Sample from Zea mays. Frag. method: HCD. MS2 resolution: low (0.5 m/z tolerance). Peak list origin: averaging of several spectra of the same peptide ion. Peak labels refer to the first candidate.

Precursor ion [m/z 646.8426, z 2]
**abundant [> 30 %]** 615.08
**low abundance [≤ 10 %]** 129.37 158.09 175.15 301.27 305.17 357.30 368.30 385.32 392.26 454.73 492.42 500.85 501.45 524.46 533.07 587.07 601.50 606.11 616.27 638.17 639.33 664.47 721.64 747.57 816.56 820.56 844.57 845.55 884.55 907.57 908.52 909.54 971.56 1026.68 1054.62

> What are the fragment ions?
y1 +R	175.15
y8	908.52
y8^2	454.73
y9^2 +R	533.07
b3 +IDR	385.32
b8	884.55
b9 +S	971.56
b3-NH3	368.30
y8 iso1	909.54

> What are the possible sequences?
IDRPM(+15.99)GVVSFR [99%]

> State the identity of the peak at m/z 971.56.
For m/z 971.56, the assignment is b9: the first 9 residues (IDRPMGVVS), charge 1+.

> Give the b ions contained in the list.
b3, b8 and b9.